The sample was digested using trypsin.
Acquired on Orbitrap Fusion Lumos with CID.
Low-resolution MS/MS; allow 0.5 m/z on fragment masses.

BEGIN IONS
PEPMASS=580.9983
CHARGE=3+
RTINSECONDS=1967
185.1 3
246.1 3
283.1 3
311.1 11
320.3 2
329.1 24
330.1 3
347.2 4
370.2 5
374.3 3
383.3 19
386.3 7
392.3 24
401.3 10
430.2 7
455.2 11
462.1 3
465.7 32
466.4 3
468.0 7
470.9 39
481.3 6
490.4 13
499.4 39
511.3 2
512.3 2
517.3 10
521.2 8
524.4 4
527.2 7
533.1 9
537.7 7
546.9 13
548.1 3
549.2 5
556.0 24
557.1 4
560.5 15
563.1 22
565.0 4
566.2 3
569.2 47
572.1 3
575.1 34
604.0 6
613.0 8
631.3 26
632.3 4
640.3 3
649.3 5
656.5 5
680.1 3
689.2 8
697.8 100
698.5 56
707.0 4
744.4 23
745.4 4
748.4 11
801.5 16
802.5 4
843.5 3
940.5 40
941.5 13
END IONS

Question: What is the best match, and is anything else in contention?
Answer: SGTTPK(+229.16)PVINSTPGR (99%)

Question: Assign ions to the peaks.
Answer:
246.1	b3
311.1	y3-H2O
329.1	y3 or b4-H2O
347.2	b4
401.3	b6++
430.2	y4
465.7	y11+++
470.9	y9++
490.4	b8-H2O++
499.4	b8++
517.3	y5
533.1	y13+++
546.9	b9-H2O++
556.0	b9++
575.1	parent-H2O+++
613.0	b10++
631.3	y6
632.3	y6 13C
649.3	y10++
656.5	b11++
697.8	y11++
707.0	b12++
744.4	y7
745.4	y7 13C
748.4	y12++
801.5	b6
802.5	b6 13C
843.5	y8
940.5	y9
941.5	y9 13C

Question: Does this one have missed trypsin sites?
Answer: It has none.

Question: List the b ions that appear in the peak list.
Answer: b3, b4, b6, b8, b9, b10, b11 and b12.

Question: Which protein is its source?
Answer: Cell division cycle 5-like protein (CDC5L, Q99459), residues 427 to 441.